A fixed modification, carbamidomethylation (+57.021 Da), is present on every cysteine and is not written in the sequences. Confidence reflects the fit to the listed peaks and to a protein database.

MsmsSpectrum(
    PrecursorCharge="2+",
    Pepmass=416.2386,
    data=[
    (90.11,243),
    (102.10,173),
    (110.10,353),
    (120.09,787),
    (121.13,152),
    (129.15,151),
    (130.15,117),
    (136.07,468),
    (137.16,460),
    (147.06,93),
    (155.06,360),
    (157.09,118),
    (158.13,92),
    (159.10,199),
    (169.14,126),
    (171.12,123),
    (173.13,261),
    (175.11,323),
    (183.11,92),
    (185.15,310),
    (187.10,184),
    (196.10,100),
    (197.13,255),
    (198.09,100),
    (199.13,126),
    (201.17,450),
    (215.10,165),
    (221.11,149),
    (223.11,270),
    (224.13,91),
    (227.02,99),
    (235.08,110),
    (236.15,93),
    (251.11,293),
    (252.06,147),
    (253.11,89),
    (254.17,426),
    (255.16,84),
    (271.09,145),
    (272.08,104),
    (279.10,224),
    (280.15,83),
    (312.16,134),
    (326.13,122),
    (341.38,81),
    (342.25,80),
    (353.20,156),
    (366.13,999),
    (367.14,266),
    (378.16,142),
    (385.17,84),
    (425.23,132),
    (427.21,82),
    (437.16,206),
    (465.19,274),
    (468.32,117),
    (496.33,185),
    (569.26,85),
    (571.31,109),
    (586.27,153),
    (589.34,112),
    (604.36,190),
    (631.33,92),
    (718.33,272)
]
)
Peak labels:
- 155.06: y1
- 254.17: y2
- 353.20: y3
- 468.32: y4
- 631.33: y5
- 718.33: y6
- 201.17: b2
- 183.11: b2-18
- 173.13: a2
- 136.07: Imm-Y
Top hit: ISYDVVK(+8)
Probability: 99%
Could also be: nothing close
Monoisotopic mass: 830.4629 Da
Explained intensity: 21%
Cleavages seen: 6 of 6
From protein: Coatomer subunit gamma-2 (COPG2, Q9UBF2)
Protein's organism: Homo sapiens
Precursor neutral mass: 830.463 Da
Order taken from the database: none

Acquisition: The analysed material came from Homo sapiens. The peptides were measured on Orbitrap Fusion. MS2 resolution: low (0.5 m/z tolerance).